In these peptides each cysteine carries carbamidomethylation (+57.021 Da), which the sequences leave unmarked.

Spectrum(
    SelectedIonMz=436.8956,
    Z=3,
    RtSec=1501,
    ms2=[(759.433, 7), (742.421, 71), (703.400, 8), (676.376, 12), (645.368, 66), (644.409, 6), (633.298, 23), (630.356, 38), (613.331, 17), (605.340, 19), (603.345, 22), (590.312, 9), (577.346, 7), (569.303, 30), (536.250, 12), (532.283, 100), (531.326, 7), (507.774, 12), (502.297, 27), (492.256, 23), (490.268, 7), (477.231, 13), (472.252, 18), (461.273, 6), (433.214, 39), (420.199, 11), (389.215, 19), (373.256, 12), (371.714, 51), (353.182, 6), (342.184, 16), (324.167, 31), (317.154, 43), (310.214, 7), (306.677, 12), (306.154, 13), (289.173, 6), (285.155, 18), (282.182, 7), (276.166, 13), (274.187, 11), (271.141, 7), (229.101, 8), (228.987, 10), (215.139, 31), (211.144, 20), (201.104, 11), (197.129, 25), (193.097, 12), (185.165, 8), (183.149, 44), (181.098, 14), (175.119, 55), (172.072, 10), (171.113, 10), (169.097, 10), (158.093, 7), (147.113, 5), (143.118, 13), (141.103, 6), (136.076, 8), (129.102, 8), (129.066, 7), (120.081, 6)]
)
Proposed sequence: SVHPAIAPM(ox)VDR (99%)
Modified residues: oxidation on M9
Precursor error: -0.5 ppm
Bonds covered: 7 of 11
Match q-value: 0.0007
Precursor neutral mass: 1307.665 Da
Residues whose order the peaks leave open: S1-H3, P4-A5, V10-D11
Marked peaks:
175.119 y_1
317.154 y_5^2
324.167 b_3
569.303 y_5-CH4SO
492.256 b_5
633.298 y_5
389.215 y_3
605.340 b_6
472.252 y_4-CH4SO
285.155 y_5-CH4SO^2
306.154 b_3-H2O
536.250 y_4
676.376 b_7
169.097 b_2-H2O
282.182 PAI internal
158.093 y_1-NH3
577.346 a_6

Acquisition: Sample details: organism: Metallosphaera javensis; material: whole cells; treatment: none (host monoculture). The sample was digested using trypsin. Instrument and fragmentation method: Orbitrap Exploris 480, HCD.